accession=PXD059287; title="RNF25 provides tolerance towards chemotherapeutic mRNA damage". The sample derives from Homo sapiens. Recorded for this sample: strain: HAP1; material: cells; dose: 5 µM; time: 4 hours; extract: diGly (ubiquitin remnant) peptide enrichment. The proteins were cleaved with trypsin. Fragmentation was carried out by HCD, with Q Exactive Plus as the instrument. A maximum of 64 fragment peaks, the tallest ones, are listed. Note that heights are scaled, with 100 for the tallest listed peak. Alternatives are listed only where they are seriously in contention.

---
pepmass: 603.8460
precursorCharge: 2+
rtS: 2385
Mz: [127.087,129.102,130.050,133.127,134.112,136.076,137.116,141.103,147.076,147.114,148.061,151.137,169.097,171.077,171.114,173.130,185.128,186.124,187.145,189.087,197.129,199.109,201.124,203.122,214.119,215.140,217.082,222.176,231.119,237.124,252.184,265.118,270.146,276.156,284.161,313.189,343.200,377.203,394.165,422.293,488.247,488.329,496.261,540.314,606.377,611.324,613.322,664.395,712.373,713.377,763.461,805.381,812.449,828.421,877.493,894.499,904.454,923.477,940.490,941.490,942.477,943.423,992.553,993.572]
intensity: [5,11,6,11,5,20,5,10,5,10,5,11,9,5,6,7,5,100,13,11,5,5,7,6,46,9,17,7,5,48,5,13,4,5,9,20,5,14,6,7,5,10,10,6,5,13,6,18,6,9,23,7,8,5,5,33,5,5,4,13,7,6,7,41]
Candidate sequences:
1. NVVMVNQGLTK[+4.0251], 99%
Mods: a SILAC label on K11; Elemental formula: C51H87[2H]4N15O16S; Theoretical neutral mass: 1205.6740 Da; Precursor error: +2.9 ppm; Share of listed intensity explained: 47%; Backbone bonds with an ion: 7 of 10; Protein's organism: Homo sapiens; Residues the ladder does not order: N1-V2, N6-Q7, G8-L9
Fragment matches: y1 = 151.137, y2 = 252.184, y4 = 422.293, y6 = 664.395, y7 = 763.461, y8 = 894.499, y9 = 993.572, b2 = 214.119, b3 = 313.189, y1-H2O = 133.127, y1-NH3 = 134.112, a2 = 186.124, int(GL) = 171.114, int(LT-CO) = 187.145, int(LT-H2O) = 197.129, int(LT) = 215.140